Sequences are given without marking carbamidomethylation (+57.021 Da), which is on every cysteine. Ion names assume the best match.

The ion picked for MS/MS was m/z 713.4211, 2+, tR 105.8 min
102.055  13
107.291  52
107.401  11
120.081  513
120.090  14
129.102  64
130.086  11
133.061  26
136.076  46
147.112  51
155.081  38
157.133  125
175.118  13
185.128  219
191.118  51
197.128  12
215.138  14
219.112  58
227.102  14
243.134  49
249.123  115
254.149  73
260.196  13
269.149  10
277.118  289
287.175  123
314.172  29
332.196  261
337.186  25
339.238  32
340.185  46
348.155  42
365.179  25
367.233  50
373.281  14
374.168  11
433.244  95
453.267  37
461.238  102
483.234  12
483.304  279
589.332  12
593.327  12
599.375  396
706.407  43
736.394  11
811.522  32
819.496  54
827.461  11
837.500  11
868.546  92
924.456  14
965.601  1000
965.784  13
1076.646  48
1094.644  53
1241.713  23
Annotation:
m/z 102.055: imm(E)
m/z 120.081: imm(F)
m/z 129.102: y1-H2O+
m/z 130.086: y1-NH3+
m/z 147.112: y1+
m/z 155.081: int PG
m/z 157.133: a2+
m/z 185.128: b2+
m/z 191.118: int AF-CO
m/z 215.138: int EL-CO
m/z 219.112: int AF
m/z 227.102: int EP
m/z 243.134: int EL
m/z 249.123: int FE-CO
m/z 254.149: int PGV
m/z 260.196: y2+
m/z 277.118: int FE
m/z 332.196: b3+
m/z 340.185: int IPE
m/z 348.155: int AFE
m/z 367.233: int PGVI
m/z 373.281: y3+
m/z 374.168: int FEP
m/z 433.244: a4+
m/z 453.267: int IPEL
m/z 461.238: b4+
m/z 483.304: y9++
m/z 593.327: int PGVIPE
m/z 599.375: y5+
m/z 811.522: y7+
m/z 827.461: b8+
m/z 868.546: y8+
m/z 965.601: y9+
m/z 1094.644: y10+
m/z 1241.713: y11+
Candidate: LAFEPGVIPELLK
Confidence: very high, 99%
Calculated monoisotopic mass: 1424.8279 Da | Precursor mass error: -0.2 ppm | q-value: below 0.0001 | Species: Escherichia coli | Stretches of unproven order: L1-A2, V7-I8, P9-E10

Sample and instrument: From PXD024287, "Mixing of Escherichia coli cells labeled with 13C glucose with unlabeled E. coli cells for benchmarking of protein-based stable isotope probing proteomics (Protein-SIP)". Sampled organism(s): Escherichia coli. Benchmark for protein-based stable isotope probing (Protein-SIP) algorithms. Escherichia coli was grown to near-complete labeling on M9 glucose in which 1% or 10% of the glucose was single-carbon (13C2) or fully labeled (13C1-6) 13C glucose, in triplicate cultures. Labeled cells were then mixed with unlabeled cells at fixed ratios (50% to 99% unlabeled) to test quantification of partial labeling. Proteins were subjected to digestion with trypsin. Spectra were recorded on Q Exactive Plus using HCD fragmentation.